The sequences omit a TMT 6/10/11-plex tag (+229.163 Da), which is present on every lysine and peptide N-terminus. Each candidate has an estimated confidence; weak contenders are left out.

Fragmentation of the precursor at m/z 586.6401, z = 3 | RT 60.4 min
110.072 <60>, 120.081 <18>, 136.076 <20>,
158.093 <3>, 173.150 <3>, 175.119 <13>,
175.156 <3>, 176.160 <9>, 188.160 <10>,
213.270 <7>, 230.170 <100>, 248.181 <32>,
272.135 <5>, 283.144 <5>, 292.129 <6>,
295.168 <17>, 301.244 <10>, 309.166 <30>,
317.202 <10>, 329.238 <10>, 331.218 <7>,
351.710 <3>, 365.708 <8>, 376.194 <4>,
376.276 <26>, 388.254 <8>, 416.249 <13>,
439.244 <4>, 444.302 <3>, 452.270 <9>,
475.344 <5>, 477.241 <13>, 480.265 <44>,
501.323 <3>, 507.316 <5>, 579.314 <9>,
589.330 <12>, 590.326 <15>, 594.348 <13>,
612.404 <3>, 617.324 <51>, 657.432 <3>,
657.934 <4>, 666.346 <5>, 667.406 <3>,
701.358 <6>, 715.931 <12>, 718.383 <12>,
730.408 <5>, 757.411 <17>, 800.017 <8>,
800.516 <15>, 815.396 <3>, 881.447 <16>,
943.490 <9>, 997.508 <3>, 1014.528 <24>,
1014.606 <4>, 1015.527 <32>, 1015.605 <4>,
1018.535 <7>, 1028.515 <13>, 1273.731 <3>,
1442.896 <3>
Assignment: SYHIFYQITSNR
Reliability: 99%
PTMs: only the fixed ones; Calculated mass: 1756.9100 Da; Share of listed intensity explained: 57%; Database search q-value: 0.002; Neutral mass: 1756.898 Da
Interpreted peaks:
110.072 <60> H immonium, 120.081 <18> F immonium, 136.076 <20> Y immonium,
158.093 <3> y1-NH3, 173.150 <3> ?, 175.119 <13> y1,
175.156 <3> ?, 176.160 <9> ?, 188.160 <10> ?,
213.270 <7> ?, 230.170 <100> intact tag, 248.181 <32> ?,
272.135 <5> y2-NH3, 283.144 <5> ?, 292.129 <6> int YQ,
295.168 <17> ?, 301.244 <10> ?, 309.166 <30> b3++,
317.202 <10> b1, 329.238 <10> ?, 331.218 <7> ?,
351.710 <3> ?, 365.708 <8> b4++, 376.194 <4> y3,
376.276 <26> ?, 388.254 <8> ?, 416.249 <13> ?,
439.244 <4> b5++, 444.302 <3> ?, 452.270 <9> a2,
475.344 <5> ?, 477.241 <13> y4, 480.265 <44> b2,
501.323 <3> ?, 507.316 <5> ?, 579.314 <9> ?,
589.330 <12> a3, 590.326 <15> y5, 594.348 <13> ?,
612.404 <3> ?, 617.324 <51> b3, 657.432 <3> ?,
657.934 <4> ?, 666.346 <5> ?, 667.406 <3> ?,
701.358 <6> y6-NH3, 715.931 <12> ?, 718.383 <12> y6,
730.408 <5> b4, 757.411 <17> ?, 800.017 <8> ?,
800.516 <15> ?, 815.396 <3> ?, 881.447 <16> y7,
943.490 <9> ?, 997.508 <3> ?, 1014.528 <24> ?,
1014.606 <4> ?, 1015.527 <32> ?, 1015.605 <4> ?,
1018.535 <7> ?, 1028.515 <13> y8, 1273.731 <3> ?,
1442.896 <3> ?

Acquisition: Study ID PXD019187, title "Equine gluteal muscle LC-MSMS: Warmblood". The specimen is from Equus caballus. The study asks which molecular changes drive myofibrillar myopathy (MFM) in Warmblood horses. Gluteus medius biopsies from 5 MFM and 4 control Warmblood horses were profiled by TMT10 quantitative proteomics alongside a separate mRNA-seq dataset. Sample conditions: strain: Warmblood; material: gluteus medius muscle; mixed groups: myofibrillar myopathy and control horses in one TMT10 set; extract: RIPA buffer protein extract, tryptic peptides. Digestion protease: trypsin. Instrument of acquisition: Q Exactive HF.